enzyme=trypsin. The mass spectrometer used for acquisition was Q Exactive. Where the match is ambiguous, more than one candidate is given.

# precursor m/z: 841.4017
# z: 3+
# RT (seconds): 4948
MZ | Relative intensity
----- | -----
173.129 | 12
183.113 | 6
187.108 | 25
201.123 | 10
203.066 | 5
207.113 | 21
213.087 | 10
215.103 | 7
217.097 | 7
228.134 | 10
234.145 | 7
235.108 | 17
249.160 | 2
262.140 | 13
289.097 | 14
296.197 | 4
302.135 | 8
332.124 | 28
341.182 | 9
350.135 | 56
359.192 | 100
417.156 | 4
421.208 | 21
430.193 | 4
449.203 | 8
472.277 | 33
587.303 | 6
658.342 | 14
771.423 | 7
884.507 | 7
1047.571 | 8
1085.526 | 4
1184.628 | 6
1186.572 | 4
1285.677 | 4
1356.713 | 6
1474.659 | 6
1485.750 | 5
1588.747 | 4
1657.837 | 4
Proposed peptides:
- FSDVQC[Carbamidomethyl]QTAEATHYLIADIPDK	99%
Mods: carbamidomethylation on C6 | Theoretical neutral mass: 2521.1795 Da | Precursor mass error: +1.5 ppm | Intensity explained: 89% | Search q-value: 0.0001
Ion assignments:
- y2, 262.140
- y3, 359.192
- y4, 472.277
- y5, 587.303
- y6, 658.342
- y7, 771.423
- y8, 884.507
- y9, 1047.571
- y10, 1184.628
- y11, 1285.677
- y12, 1356.713
- y13, 1485.750
- y15, 1657.837
- b2, 235.108
- b3, 350.135
- b4, 449.203
- y3-H2O, 341.182
- b2-H2O, 217.097
- b3-H2O, 332.124
- a2, 207.113
- a4, 421.208
- internal DV-CO, 187.108
- internal SD, 203.066
- internal PD, 213.087
- internal DV, 215.103
- internal VQ, 228.134
- internal QC[Carbamidomethyl], 289.097
- internal SDV, 302.135
- internal QC[Carbamidomethyl]Q, 417.156
- internal SDVQ, 430.193